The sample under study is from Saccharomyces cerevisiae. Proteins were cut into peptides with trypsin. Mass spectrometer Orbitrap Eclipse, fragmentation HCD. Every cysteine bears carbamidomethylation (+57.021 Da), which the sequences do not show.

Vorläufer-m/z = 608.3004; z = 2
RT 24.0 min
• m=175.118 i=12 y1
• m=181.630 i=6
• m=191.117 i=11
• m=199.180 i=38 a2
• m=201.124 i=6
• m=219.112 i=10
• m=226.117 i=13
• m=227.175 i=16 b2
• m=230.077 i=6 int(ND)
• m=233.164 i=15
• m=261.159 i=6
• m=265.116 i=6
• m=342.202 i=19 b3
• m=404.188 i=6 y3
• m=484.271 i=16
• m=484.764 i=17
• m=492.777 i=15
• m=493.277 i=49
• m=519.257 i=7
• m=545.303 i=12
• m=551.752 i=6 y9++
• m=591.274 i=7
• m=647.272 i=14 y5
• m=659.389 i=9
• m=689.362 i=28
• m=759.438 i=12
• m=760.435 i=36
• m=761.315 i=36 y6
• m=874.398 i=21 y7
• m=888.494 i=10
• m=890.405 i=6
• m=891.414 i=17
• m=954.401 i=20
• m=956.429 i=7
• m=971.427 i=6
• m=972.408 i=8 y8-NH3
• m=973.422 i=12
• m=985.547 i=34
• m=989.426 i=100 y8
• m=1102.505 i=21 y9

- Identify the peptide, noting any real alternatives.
  ILDLNNENDR 0.99

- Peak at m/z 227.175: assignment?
  Ion: b2. m/z: 227.175. Corresponds to the first 2 residues (IL), charge 1+.

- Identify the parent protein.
  Nuclear migration protein NUM1 (NUM1, Q00402), residues 234 to 243.

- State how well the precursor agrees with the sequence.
  m/z calculated: 608.3018. Resulting error: -2.4 ppm.